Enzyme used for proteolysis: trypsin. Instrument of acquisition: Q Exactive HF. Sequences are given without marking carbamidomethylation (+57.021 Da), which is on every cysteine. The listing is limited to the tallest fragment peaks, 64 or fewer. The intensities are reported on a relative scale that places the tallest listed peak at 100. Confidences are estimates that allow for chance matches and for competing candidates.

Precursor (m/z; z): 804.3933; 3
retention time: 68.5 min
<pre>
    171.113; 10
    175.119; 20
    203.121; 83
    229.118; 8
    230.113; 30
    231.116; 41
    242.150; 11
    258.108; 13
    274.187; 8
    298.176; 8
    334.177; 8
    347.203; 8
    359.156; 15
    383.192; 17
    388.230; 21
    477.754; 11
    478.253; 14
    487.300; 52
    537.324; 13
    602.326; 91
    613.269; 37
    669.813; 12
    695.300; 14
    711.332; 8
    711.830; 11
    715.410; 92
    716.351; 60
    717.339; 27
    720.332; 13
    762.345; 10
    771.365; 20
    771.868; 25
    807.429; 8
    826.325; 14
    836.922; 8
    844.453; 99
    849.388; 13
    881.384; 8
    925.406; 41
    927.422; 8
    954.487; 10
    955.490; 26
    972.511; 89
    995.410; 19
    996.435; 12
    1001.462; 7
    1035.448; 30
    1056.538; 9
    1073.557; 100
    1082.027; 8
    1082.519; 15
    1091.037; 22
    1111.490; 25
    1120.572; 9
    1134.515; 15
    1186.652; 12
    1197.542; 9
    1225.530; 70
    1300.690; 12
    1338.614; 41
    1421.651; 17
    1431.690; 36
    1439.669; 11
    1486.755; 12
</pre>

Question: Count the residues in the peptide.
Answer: The peptide has 20 residues.

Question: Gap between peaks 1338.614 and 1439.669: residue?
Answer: The two peaks differ by 101.055; this matches threonine (T), residue mass 101.048.

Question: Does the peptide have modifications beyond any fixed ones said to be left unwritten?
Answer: None.

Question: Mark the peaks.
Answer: {"175.119": "y1", "274.187": "y2", "388.230": "y3", "487.300": "y4", "602.326": "y5", "715.410": "y6", "844.453": "y7", "972.511": "y8", "1073.557": "y9", "1186.652": "y10", "1300.690": "y11", "1486.755": "y12", "1091.037": "y18(2+)", "231.116": "b2", "925.406": "b8", "1111.490": "b9", "1225.530": "b10", "613.269": "b10(2+)", "1338.614": "b11", "669.813": "b11(2+)", "1439.669": "b12", "720.332": "b12(2+)", "955.490": "y8-NH3", "477.754": "y8-H2O(2+)", "1056.538": "y9-NH3", "1082.027": "y18-H2O(2+)", "1082.519": "y18-NH3(2+)", "1421.651": "b12-H2O", "711.332": "b12-H2O(2+)", "711.830": "b12-NH3(2+)", "203.121": "a2", "1197.542": "a10", "229.118": "internal VE", "230.113": "internal TQ", "258.108": "internal QE", "359.156": "internal TQE"}

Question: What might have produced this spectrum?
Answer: {"MVEEAEHVWNITQELDVNVR": 0.99}